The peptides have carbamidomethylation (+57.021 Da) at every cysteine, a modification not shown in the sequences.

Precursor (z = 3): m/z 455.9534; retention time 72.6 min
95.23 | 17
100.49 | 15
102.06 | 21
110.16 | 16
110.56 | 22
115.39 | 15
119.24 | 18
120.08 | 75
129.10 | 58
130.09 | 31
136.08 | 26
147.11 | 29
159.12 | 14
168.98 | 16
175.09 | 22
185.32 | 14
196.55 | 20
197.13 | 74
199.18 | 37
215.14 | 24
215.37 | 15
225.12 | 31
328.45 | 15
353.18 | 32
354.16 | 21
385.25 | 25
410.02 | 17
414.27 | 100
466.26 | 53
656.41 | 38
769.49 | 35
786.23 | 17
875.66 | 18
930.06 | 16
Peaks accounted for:
mz,ion
147.11,y1 +K
414.27,y4 +PGL
656.41,y6 +NK
769.49,y7 +L
385.25,y7^2
129.10,y1-18
130.09,y1-17
225.12,b2-17
353.18,b3-18
354.16,b3-17
466.26,b4-18
102.06,E immonium
Sequence: QLELILNKPGLK - 0.55 or QLELLLNKPGLK - 0.30
Neutral mass: 1364.838 Da

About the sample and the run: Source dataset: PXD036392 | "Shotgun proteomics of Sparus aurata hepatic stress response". The sample originates from Sparus aurata. Conditions of this sample: material: liver; trial: overcrowding; time: 54 days. Enzyme used for proteolysis: trypsin. MS/MS acquired on Q Exactive.